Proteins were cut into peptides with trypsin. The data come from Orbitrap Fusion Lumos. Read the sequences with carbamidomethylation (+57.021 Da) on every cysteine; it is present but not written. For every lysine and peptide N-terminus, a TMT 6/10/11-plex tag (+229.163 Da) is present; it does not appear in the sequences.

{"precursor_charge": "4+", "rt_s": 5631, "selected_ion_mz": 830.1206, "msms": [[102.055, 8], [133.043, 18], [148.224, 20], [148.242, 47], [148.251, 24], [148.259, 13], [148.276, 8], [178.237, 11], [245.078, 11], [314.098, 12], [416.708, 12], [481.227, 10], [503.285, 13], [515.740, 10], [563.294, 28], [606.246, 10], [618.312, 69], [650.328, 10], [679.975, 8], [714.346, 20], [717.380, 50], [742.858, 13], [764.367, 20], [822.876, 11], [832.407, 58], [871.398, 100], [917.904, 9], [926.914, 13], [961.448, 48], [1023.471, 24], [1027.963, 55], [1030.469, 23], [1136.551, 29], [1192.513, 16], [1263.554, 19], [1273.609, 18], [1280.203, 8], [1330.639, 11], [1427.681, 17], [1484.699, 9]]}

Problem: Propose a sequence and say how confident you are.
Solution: CIDVDECAAPSEPCGPGHLCVNSPGSFR (high, 99%)

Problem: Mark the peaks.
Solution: 563.294 (y5), 650.328 (y6), 764.367 (y7), 1023.471 (y9), 1136.551 (y10), 1273.609 (y11), 1330.639 (y12), 1427.681 (y13), 714.346 (y13^2+), 1484.699 (y14), 742.858 (y14^2+), 822.876 (y15^2+), 871.398 (y16^2+), 1027.963 (y19^2+), 503.285 (b2), 618.312 (b3), 717.380 (b4), 832.407 (b5), 961.448 (b6), 1192.513 (b8), 1263.554 (b9), 926.914 (y17-H2O^2+), 245.078 (internal DE), 606.246 (internal PCGPGH), 102.055 (imm E), 133.043 (imm C(cam))

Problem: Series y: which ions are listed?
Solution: y5, y6, y7, y9, y10, y11, y12, y13, y14, y15, y16 and y19.

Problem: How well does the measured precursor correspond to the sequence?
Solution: Calc. m/z 830.1216, error -1.2 ppm.

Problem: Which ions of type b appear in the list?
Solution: b2, b3, b4, b5, b6, b8 and b9.

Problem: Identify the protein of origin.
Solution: Fibulin-1 (FBLN1, A0ABI7Y0U6), residues 356 to 383.